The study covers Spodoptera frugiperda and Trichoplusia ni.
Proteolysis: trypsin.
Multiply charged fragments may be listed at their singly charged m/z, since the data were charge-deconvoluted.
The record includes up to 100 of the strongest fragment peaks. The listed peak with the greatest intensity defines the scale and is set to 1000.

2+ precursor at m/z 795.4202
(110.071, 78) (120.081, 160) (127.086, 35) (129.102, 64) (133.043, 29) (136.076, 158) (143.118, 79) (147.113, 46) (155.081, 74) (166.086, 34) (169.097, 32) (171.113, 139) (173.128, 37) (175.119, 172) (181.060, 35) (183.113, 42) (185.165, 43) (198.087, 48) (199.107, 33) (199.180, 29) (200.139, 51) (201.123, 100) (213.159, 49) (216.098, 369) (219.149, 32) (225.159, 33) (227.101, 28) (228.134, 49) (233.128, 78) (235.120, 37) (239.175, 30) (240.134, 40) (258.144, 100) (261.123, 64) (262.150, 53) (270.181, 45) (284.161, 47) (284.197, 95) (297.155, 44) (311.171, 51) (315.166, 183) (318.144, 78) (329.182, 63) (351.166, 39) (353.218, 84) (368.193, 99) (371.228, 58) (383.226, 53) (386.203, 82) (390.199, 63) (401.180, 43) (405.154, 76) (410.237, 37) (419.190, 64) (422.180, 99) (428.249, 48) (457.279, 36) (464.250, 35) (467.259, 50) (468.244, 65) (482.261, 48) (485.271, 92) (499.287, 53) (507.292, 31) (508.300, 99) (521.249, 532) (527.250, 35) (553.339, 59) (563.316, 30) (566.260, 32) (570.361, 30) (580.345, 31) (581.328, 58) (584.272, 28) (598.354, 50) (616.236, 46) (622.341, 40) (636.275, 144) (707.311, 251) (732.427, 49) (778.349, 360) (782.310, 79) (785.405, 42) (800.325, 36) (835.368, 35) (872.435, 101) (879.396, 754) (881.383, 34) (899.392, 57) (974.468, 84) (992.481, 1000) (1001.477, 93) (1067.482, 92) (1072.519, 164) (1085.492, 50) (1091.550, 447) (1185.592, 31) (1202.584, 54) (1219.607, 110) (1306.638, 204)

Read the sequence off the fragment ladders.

The precursor, m/z 795.4202 with charge state 2+, has neutral mass 1588.826 Da.

Start at 19.018 (water plus a proton) and follow the y series from the C-terminus:
y1 175.119: +156.101 = R
y2 262.150: +87.031 = S
y3 422.180: +160.030 = C(+57.02)
y4 521.249: +99.069 = V
y5 636.275: +115.026 = D
y6 707.311: +71.036 = A
y7 778.349: +71.038 = A
y8 879.396: +101.047 = T
y9 992.481: +113.085 = L/I
y10 1091.550: +99.069 = V
y11 1219.607: +128.057 = Q
y12 1306.638: +87.031 = S
From the last y ion to the intact peptide (MH+): 283.20 = an unresolved gap

In the b series, reading runs from the N-terminus and begins at a proton (1.007):
b2 171.113: +170.106 = tentatively A + V, or G + L/I, order unknown
b3 284.197: +113.084 = L/I
b4 371.228: +87.031 = S
b5 499.287: +128.059 = Q
b6 598.354: +99.067 = V

Sequence with mass gaps: <gap 170.106>LSQVLTAADVC[Carbamidomethyl]SR. Any L could be I.

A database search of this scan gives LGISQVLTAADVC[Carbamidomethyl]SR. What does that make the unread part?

The gap of 170.106 is LG, calculated 170.106.
Total: 1588.824 Da calculated, 1588.826 Da from the precursor.

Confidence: 0.99
Peak labels:
- 133.04: imm. C(cam)
- 143.12: a2
- 171.11: b2
- 173.13: internal IS-CO
- 175.12: y1
- 183.11: internal IS-H2O
- 185.17: internal VL-CO
- 198.09: internal SQ-H2O
- 200.14: internal QV-CO
- 201.12: internal IS
- 213.16: internal VL
- 216.10: internal SQ
- 228.13: internal QV
- 240.13: internal GIS-H2O
- 258.14: internal GIS
- 262.15: y2
- 284.20: b3
- 297.16: internal SQV-H2O
- 311.17: internal ISQ-H2O
- 315.17: internal SQV
- 329.18: internal ISQ
- 353.22: b4-H2O
- 371.23: b4
- 386.20: internal GISQ
- 405.15: y3-NH3
- 422.18: y3
- 428.25: internal ISQV
- 482.26: b5-NH3
- 499.29: b5
- 521.25: y4
- 570.36: a6
- 580.35: b6-H2O
- 581.33: b6-NH3
- 598.35: b6
- 636.28: y5
- 707.31: y6
- 778.35: y7
- 879.40: y8
- 974.47: y9-H2O
- 992.48: y9
- 1091.55: y10
- 1202.58: y11-NH3
- 1219.61: y11
- 1306.64: y12